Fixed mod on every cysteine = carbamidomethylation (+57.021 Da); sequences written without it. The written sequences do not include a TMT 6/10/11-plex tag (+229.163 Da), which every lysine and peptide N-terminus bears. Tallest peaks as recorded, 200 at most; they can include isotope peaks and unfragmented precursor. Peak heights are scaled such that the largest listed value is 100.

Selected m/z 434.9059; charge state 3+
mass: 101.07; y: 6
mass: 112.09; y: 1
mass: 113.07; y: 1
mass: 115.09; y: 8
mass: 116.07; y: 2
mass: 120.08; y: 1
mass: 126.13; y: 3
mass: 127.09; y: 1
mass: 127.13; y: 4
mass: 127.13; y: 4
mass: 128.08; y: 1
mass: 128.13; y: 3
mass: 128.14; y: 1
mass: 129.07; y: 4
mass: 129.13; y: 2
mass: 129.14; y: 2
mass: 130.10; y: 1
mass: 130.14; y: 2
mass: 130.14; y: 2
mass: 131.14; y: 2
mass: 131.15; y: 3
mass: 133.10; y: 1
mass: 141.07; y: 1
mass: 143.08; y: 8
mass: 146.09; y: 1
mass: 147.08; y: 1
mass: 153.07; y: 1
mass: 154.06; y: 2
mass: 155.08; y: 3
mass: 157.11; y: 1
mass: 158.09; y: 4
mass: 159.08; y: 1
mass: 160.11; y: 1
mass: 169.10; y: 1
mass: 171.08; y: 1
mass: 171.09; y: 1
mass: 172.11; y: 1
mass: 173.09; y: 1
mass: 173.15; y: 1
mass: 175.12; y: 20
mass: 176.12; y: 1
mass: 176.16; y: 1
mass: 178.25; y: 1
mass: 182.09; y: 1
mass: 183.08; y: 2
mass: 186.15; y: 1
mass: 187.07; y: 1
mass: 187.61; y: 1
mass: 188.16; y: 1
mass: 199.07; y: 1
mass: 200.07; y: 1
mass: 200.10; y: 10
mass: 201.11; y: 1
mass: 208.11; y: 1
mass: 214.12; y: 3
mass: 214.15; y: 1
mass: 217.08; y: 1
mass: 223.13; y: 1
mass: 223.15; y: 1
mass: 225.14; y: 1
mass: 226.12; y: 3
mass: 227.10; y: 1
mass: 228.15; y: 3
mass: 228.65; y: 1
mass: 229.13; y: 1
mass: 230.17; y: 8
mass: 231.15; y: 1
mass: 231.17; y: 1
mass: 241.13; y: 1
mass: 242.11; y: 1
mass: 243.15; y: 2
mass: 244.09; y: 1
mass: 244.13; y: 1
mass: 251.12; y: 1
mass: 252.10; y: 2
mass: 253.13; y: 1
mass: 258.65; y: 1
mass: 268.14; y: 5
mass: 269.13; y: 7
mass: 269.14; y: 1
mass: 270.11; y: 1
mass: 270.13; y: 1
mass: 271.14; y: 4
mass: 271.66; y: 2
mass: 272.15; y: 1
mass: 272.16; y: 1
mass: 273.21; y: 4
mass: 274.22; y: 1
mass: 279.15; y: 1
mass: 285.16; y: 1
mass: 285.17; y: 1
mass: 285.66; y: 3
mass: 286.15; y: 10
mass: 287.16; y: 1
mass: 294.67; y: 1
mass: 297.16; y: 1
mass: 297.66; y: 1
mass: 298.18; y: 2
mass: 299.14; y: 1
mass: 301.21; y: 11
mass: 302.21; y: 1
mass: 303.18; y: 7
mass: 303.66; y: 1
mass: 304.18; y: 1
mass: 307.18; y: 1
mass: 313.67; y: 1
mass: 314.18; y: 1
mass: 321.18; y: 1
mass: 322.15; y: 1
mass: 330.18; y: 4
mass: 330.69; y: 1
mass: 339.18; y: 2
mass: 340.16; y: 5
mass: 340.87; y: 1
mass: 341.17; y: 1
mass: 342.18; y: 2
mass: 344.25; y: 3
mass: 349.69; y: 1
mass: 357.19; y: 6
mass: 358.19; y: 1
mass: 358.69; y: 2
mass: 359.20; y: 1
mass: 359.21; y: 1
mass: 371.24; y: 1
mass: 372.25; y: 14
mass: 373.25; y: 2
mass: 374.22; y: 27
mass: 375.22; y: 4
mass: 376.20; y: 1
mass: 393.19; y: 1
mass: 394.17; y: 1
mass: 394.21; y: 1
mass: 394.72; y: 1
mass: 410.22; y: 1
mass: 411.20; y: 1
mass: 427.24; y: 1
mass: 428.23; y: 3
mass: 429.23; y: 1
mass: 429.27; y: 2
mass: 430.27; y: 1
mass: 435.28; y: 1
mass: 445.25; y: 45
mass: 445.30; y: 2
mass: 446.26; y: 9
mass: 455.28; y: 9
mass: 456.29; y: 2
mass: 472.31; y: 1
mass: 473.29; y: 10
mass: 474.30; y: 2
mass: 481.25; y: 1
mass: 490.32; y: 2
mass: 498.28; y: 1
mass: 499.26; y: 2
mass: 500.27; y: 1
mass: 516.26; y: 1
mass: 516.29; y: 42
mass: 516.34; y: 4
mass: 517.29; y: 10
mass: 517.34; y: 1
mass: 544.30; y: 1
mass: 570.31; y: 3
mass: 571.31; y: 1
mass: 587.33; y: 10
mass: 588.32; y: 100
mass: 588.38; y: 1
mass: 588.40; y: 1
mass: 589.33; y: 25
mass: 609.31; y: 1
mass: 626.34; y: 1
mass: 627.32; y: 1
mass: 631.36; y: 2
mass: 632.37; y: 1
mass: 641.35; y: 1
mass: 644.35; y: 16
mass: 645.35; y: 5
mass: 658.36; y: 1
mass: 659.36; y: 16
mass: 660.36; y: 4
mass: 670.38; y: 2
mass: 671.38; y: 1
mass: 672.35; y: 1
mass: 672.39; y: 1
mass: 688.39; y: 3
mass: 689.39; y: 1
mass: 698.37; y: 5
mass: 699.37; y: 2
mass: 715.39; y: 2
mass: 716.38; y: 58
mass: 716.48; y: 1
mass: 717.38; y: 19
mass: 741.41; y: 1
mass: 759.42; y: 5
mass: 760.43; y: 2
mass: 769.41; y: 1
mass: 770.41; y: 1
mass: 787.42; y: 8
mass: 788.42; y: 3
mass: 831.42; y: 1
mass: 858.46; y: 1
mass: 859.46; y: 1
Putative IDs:
#1 AATDAGAAAAQR | 99%
Modifications: only the fixed ones
Molecular formula: C50[13C]4H92N17[15N]O19
Calculated monoisotopic mass: 1301.6891 Da
Share of listed intensity explained: 86%
Fragment annotation:
m/z 101.07: imm. Q
m/z 112.09: imm. R-NH3
m/z 115.09: internal AA-CO
m/z 126.13: tag reporter
m/z 127.13: tag reporter
m/z 127.13: tag reporter
m/z 128.13: tag reporter
m/z 128.14: tag reporter
m/z 129.07: internal AG
m/z 129.13: tag reporter
m/z 129.14: tag reporter
m/z 130.14: tag reporter
m/z 130.14: tag reporter
m/z 131.14: tag reporter
m/z 131.15: tag reporter
m/z 143.08: internal AA
m/z 155.08: internal AT-H2O
m/z 157.11: y1-H2O
m/z 158.09: y1-NH3
m/z 159.08: internal DA-CO
m/z 172.11: internal AQ-CO
m/z 173.09: internal AT
m/z 175.12: y1
m/z 176.12: y1 13C
m/z 187.07: internal DA
m/z 187.61: y3 2+
m/z 199.07: internal TD-H2O
m/z 200.10: internal AQ
m/z 201.11: internal AQ 13C
m/z 214.12: internal AAA
m/z 217.08: internal TD
m/z 223.13: y4 2+
m/z 230.17: intact tag
m/z 231.17: intact tag 13C
m/z 244.09: internal DAG
m/z 258.65: y5 2+
m/z 271.14: internal AAQ
m/z 272.15: internal AAQ 13C
m/z 273.21: a1
m/z 274.22: a1 13C
m/z 285.16: internal AAAA
m/z 285.17: y2-H2O
m/z 286.15: y2-NH3
m/z 287.16: y2-NH3 13C
m/z 301.21: b1
m/z 302.21: b1 13C
m/z 303.18: y2
m/z 304.18: y2 13C
m/z 342.18: internal AAAQ
m/z 344.25: a2
m/z 357.19: y3-NH3
m/z 358.19: y3-NH3 13C
m/z 372.25: b2
m/z 373.25: b2 13C
m/z 374.22: y3
m/z 375.22: y3 13C
m/z 427.24: y4-H2O
m/z 428.23: y4-NH3
m/z 429.23: y4-NH3 13C
m/z 445.25: y4
m/z 445.30: a3
m/z 446.26: y4 13C
m/z 455.28: b3-H2O
m/z 456.29: b3-H2O 13C
m/z 473.29: b3
m/z 474.30: b3 13C
m/z 499.26: y5-NH3
m/z 500.27: y5-NH3 13C
m/z 516.29: y5
m/z 517.29: y5 13C
m/z 570.31: b4-H2O
m/z 571.31: b4-H2O 13C
m/z 587.33: y6
m/z 588.32: b4
m/z 589.33: b4 13C
m/z 627.32: y7-NH3
m/z 631.36: a5
m/z 632.37: a5 13C
m/z 641.35: b5-H2O
m/z 644.35: y7
m/z 645.35: y7 13C
m/z 659.36: b5
m/z 660.36: b5 13C
m/z 688.39: a6
m/z 689.39: a6 13C
m/z 698.37: b6-H2O
m/z 699.37: b6-H2O 13C
m/z 715.39: y8
m/z 716.38: b6
m/z 717.38: b6 13C
m/z 759.42: a7
m/z 760.43: a7 13C
m/z 769.41: b7-H2O
m/z 770.41: b7-H2O 13C
m/z 787.42: b7
m/z 788.42: b7 13C
m/z 858.46: b8
m/z 859.46: b8 13C

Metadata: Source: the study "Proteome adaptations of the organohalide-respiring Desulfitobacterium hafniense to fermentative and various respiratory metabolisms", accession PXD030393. The sample was taken from Desulfitobacterium hafniense DCB-2. Recorded for this sample: strain: DCB-2; material: cells; extract: OFF-Gel peptide fraction; fraction: 06. Proteins were proteolysed with trypsin. Setup: Orbitrap Fusion Lumos, HCD.